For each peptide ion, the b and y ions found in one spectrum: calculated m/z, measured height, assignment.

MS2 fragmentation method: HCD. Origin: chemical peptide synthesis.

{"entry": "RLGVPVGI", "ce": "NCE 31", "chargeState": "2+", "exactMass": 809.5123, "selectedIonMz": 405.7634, "mz": [132.102,189.123,262.171,327.214,385.245,426.282,523.335,622.404,679.425], "i": [27,43,5,6,5,100,7,46,36], "assignment": ["y1","y2","b5^2+","b3","y4","b4","b5","b6","b7"]}

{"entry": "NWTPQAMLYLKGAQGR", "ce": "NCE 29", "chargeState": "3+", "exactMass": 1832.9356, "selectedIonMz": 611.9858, "mz": [175.119,301.130,360.199,402.177,446.754,488.258,503.296,568.816,604.334,616.353,668.364,716.890,729.437,767.414,860.454,892.500,1005.584,1136.625,1207.662], "i": [6,27,2,8,3,16,4,4,10,9,10,100,6,55,4,12,6,5,5], "assignment": ["y1","b2","y3","b3","y8^2+","y5","y9^2+","y10^2+","y11^2+","y6","y12^2+","y13^2+","y7","y14^2+","y15^2+","y8","y9","y10","y11"]}

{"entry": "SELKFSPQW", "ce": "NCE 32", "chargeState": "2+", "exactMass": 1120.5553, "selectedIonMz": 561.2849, "mz": [205.097,217.082,330.166,333.156,346.684,395.211,430.208,458.261,517.241,605.329,692.361,789.414,792.404,905.488,917.473], "i": [100,74,14,6,3,5,38,10,5,20,89,14,16,30,46], "assignment": ["y1","b2","b3","y2","b6^2+","b7^2+","y3","b4","y4","b5","b6","b7","y6","y7","b8"]}

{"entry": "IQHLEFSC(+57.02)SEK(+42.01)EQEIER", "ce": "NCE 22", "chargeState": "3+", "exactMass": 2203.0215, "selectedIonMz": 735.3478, "mz": [175.119,242.150,304.162,337.677,379.209,402.198,417.246,428.222,487.251,492.293,508.237,546.288,551.772,595.288,616.274,621.336,674.347,675.304,701.327,718.820,765.848,768.404,792.354,803.389,829.878,855.436,856.875,894.399,950.941,973.495,981.947,1015.467,1102.537,1189.570,1231.541,1401.647,1530.689], "i": [23,11,42,5,5,8,32,6,45,5,11,43,24,23,27,18,67,22,70,15,58,21,11,100,34,18,2,48,29,60,14,42,32,17,21,10,5], "assignment": ["y1","b2","y2","y5^2+","b3","y6^2+","y3","b7^2+","y7^2+","b4","b8^2+","y4","y8^2+","y9^2+","b10^2+","b5","y5","y10^2+","b11^2+","y11^2+","b12^2+","b6","y12^2+","y6","b13^2+","b7","y13^2+","b14^2+","b15^2+","y7","y15^2+","b8","y8","y9","b10","b11","b12"]}

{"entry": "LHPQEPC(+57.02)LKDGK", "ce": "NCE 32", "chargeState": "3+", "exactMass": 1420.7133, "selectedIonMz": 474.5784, "mz": [147.113,204.134,251.150,319.161,409.215,447.256,476.262,537.766,560.340,586.292,605.304,702.357,720.371,817.424,862.388,946.466,1074.525], "i": [7,27,100,14,10,10,2,3,7,47,5,2,6,40,2,12,3], "assignment": ["y1","y2","b2","y3","y7^2+","y4","b4","y9^2+","y5","y10^2+","b5","b6","y6","y7","b7","y8","y9"]}

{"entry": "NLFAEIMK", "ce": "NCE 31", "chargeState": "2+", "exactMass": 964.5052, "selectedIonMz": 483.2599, "mz": [147.113,228.134,278.153,369.696,375.203,391.237,520.280,591.317,738.385,851.470], "i": [12,20,23,2,8,16,12,43,100,5], "assignment": ["y1","b2","y2","y6^2+","b3","y3","y4","y5","y6","y7"]}